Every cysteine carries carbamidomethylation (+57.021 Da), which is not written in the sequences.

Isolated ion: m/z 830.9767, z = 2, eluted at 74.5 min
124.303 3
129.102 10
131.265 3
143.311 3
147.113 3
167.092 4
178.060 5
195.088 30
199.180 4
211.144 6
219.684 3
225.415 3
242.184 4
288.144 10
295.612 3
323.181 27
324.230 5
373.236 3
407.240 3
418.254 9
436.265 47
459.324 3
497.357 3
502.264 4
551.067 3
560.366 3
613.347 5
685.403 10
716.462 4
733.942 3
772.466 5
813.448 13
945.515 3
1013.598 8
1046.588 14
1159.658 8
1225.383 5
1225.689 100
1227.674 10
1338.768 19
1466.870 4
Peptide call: GHKIPDIQGLVLQSR (confidence 90%)
Molecular formula: C73H125N23O21
Share of listed intensity explained: 66%
Backbone bonds with an ion: 5 of 14
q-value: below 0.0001
Protein match: Glycosyltransferase (BATR1942_14760, A0ABM5M178)
Position in protein: 416-430
Peak assignments: 1225.689 -> y11; 436.265 -> b4; 195.088 -> b2; 323.181 -> b3; 1338.768 -> y12; 418.254 -> b4-H2O; 1013.598 -> y9; 211.144 -> internal IP; 613.347 -> y11²⁺; 772.466 -> y7; 242.184 -> internal KI; 167.092 -> a2; 1466.870 -> y13; 733.942 -> y13²⁺

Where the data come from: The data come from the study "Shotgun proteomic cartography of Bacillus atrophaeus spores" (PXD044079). Biological source: Bacillus atrophaeus ATCC 9372. The sample: strain: ATCC 9372; material: spores; extract: SDS-PAGE single band, trypsin digest. Protease for the digest: trypsin. The data come from Q Exactive HF.